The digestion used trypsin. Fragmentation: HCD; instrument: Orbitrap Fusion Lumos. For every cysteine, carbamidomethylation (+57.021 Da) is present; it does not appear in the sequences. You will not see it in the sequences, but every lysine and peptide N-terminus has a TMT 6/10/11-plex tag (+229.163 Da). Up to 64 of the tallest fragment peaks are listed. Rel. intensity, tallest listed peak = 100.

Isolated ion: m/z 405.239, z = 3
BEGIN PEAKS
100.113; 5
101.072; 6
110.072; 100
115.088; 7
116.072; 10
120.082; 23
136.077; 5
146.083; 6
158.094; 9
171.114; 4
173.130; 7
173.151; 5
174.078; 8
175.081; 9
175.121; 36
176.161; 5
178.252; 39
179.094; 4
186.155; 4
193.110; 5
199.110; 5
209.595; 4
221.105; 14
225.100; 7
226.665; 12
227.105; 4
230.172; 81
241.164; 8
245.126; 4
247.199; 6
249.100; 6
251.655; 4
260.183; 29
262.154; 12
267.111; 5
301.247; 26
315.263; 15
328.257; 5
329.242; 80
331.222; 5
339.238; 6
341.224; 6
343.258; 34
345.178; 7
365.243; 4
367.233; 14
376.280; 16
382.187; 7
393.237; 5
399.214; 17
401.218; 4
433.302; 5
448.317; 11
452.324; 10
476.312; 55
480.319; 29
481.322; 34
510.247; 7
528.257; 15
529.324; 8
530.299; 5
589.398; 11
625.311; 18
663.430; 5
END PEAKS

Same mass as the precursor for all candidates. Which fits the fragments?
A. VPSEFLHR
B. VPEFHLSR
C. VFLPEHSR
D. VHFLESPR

The peptide is VFLPEHSR (C).

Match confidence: high, 99%
Ion assignments: Imm-H 110.072, Imm-F 120.082, y1-NH3 158.094, y1 175.121, internal PE-CO 199.110, internal HS 225.100, internal PE 227.105, intact tag 230.172, y2-NH3 245.126, internal EH-H2O 249.100, y2 262.154, internal EH 267.111, a1 301.247, b1 329.242, y3-NH3 382.187, y3 399.214, a2 448.317, b2 476.312, y4-H2O 510.247, y4 528.257, b3 589.398, y5 625.311